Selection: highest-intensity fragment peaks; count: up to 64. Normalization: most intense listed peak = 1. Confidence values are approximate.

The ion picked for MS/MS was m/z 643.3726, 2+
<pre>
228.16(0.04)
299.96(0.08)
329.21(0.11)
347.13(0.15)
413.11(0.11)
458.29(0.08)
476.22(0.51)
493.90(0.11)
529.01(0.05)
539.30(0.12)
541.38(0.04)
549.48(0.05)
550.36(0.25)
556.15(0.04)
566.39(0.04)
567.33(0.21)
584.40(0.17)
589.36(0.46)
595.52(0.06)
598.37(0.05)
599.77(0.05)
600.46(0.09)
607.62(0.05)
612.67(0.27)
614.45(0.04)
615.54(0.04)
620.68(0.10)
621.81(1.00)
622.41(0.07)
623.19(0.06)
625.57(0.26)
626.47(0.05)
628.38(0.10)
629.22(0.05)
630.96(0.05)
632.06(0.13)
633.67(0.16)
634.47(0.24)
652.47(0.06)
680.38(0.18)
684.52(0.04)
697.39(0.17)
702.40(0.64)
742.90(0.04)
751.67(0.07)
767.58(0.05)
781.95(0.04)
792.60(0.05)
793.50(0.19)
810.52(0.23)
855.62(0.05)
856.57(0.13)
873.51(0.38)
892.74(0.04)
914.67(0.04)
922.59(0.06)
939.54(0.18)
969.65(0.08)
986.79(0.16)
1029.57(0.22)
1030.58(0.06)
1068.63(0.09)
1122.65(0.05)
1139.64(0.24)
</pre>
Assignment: ADILK[Carbamyl]LIEEAK (prob. 90%)
Mods: carbamylation on K5
Formula: C57H100N14O19
Calculated monoisotopic mass: 1284.7289 Da
Precursor mass error: +1.3 ppm
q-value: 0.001
Protein match: Deoxyribose-phosphate aldolase (deoC, P39121)
Taxon: Bacillus subtilis
Order taken from the database: A1-D2
What each peak is: 347.13 [y(3)], 476.22 [y(4)], 589.36 [y(5)], 702.40 [y(6)], 873.51 [y(7)], 493.90 [y(8)++], 550.36 [y(9)++], 413.11 [b(4)], 584.40 [b(5)], 697.39 [b(6)], 810.52 [b(7)], 939.54 [b(8)], 1068.63 [b(9)], 1139.64 [b(10)], 329.21 [y(3)-H2O], 458.29 [y(4)-H2O], 684.52 [y(6)-H2O], 855.62 [y(7)-H2O], 856.57 [y(7)-NH3], 969.65 [y(8)-NH3], 566.39 [b(5)-H2O], 567.33 [b(5)-NH3], 680.38 [b(6)-NH3], 792.60 [b(7)-H2O], 793.50 [b(7)-NH3], 922.59 [b(8)-NH3], 1122.65 [b(10)-NH3], 634.47 [parent-H2O++]

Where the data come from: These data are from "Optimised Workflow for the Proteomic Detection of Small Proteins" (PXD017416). The sample was obtained from Bacillus subtilis subsp. subtilis str. 168. Sample conditions: strain: 168 trp+; material: cells; extract: Lys-C digest; method: LTQ Orbitrap Elite, CID. Tandem mass spectra were obtained by CID. Fragment masses are of low resolution, good to about 0.5 m/z.